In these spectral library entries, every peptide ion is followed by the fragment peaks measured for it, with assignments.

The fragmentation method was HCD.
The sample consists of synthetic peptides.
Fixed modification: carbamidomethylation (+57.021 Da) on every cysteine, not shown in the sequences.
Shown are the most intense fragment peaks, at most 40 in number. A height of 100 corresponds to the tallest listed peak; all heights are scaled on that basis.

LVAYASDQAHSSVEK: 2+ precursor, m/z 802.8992
mz=110.071 int=7 (imm. H)
mz=129.102 int=7 (y1-H2O)
mz=136.076 int=31 (imm. Y)
mz=147.113 int=10 (y1)
mz=185.165 int=100 (a2)
mz=207.113 int=40 (internal AY-CO)
mz=213.160 int=98 (b2)
mz=235.107 int=33 (internal AY)
mz=258.146 int=12 (y2-H2O)
mz=276.156 int=9 (y2)
mz=284.197 int=51 (b3)
mz=306.144 int=16 (internal AYA)
mz=334.176 int=6 (internal VAY)
mz=462.256 int=8 (y4)
mz=511.223 int=6
mz=539.220 int=11
mz=540.237 int=9
mz=544.251 int=8 (y10++)
mz=549.286 int=26 (y5)
mz=579.769 int=8 (y11++)
mz=610.258 int=7
mz=626.250 int=7
mz=661.306 int=7 (y12++)
mz=668.331 int=5 (y6-H2O)
mz=686.347 int=34 (y6)
mz=697.302 int=9
mz=757.388 int=19 (y7)
mz=766.317 int=5
mz=844.360 int=7
mz=868.416 int=7 (y8-NH3)
mz=885.444 int=11 (y8)
mz=931.391 int=5
mz=941.395 int=6
mz=1000.458 int=14 (y9)
mz=1012.432 int=6
mz=1087.501 int=32 (y10)
mz=1140.533 int=5 (y11-H2O)
mz=1158.538 int=34 (y11)
mz=1321.606 int=11 (y12)
mz=1392.633 int=18 (y13)
Reliability: high

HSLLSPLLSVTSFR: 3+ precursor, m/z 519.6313
mz=110.071 int=12 (imm. H)
mz=120.081 int=4 (imm. F)
mz=158.092 int=4 (y1-NH3)
mz=159.113 int=12 (internal SV-CO)
mz=173.129 int=4 (internal SL-CO)
mz=175.119 int=14 (y1)
mz=183.149 int=6 (internal PL-CO)
mz=187.108 int=4 (internal SV)
mz=201.123 int=7 (internal SL)
mz=211.144 int=4 (internal PL)
mz=225.098 int=18 (b2)
mz=260.649 int=3 (b5-H2O++)
mz=290.160 int=4
mz=304.182 int=6
mz=305.160 int=9 (y2-NH3)
mz=309.174 int=9 (b6-H2O++)
mz=318.180 int=8 (b6++)
mz=322.188 int=6 (y2)
mz=338.182 int=12 (b3)
mz=392.192 int=6 (y3-NH3)
mz=407.200 int=4
mz=409.219 int=17 (y3)
mz=451.266 int=14 (b4)
mz=466.237 int=3
mz=493.239 int=6 (y4-NH3)
mz=502.276 int=6
mz=510.266 int=79 (y4)
mz=538.298 int=57 (b5)
mz=609.335 int=29 (y5)
mz=617.342 int=4 (b6-H2O)
mz=635.351 int=5 (b6)
mz=678.356 int=6 (y6-H2O)
mz=696.367 int=100 (y6)
mz=720.441 int=10 (a7)
mz=730.424 int=9 (b7-H2O)
mz=748.435 int=45 (b7)
mz=791.440 int=7 (y7-H2O)
mz=809.452 int=39 (y7)
mz=922.534 int=5 (y8)
mz=930.540 int=7 (b9-H2O)
Reliability: high